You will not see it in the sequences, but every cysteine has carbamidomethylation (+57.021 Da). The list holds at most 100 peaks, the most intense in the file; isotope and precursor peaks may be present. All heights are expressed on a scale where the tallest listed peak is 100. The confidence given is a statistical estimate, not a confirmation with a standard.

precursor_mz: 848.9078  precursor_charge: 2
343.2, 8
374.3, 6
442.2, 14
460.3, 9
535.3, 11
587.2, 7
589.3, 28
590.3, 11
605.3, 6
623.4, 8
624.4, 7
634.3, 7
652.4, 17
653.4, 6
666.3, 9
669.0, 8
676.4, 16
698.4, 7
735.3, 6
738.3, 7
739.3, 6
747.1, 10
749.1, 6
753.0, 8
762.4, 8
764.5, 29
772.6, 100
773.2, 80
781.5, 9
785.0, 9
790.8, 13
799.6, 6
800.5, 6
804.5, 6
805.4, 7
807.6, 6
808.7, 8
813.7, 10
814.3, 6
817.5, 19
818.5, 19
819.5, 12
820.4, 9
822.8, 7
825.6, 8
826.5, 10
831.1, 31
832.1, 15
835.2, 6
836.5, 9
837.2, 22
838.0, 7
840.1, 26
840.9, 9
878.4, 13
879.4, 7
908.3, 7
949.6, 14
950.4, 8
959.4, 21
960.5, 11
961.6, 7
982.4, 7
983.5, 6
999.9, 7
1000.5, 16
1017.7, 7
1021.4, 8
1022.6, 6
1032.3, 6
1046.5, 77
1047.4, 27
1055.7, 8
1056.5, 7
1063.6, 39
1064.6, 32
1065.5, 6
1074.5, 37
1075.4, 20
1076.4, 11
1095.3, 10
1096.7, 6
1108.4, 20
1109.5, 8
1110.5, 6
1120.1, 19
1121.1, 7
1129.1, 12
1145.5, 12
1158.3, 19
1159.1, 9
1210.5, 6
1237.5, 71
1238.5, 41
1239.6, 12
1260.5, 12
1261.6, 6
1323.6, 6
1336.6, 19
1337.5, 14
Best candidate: SSSVVYDDPASPTMLK
Estimated confidence: almost certain
Modified residues: none
Formula: C73H117N17O27S
Calculated mass: 1695.8026 Da
Matched intensity: 29%
Cleavages seen: 7 of 15
Observed mass: 1695.801 Da
Residues the ladder does not order: S2-V4, D8-A10, P12-K16
Ion assignments: y5 (589.3) | y6 (676.4) | y9 (959.4) | y10 (1074.5) | y11 (1237.5) | y12 (1336.6) | y12++ (669.0) | y15++ (805.4) | b5 (460.3) | b6 (623.4) | b7 (738.3) | b10 (1021.4) | b11 (1108.4) | y3-NH3 (374.3) | b4-H2O (343.2) | b5-H2O (442.2) | b6-H2O (605.3) | b8-H2O (835.2) | precursor-H2O++ (840.1) | y5 iso1 (590.3) | y9 iso1 (960.5) | y10 iso1 (1075.4) | b11 iso1 (1109.5) | y11 iso1 (1238.5) | y12 iso1 (1337.5)

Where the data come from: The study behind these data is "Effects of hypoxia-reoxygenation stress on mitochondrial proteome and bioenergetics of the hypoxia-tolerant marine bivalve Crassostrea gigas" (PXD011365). Sample: Magallana gigas. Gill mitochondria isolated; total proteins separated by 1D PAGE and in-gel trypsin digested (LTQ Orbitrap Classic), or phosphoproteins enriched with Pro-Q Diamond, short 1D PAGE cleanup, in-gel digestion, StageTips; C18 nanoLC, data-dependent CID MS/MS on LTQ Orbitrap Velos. Recorded for this sample: material: gill mitochondria; extract: phosphoprotein-enriched mitochondrial proteins. Protease for the digest: trypsin. Ions fragmented via CID. Fragment tolerance: 0.5 m/z.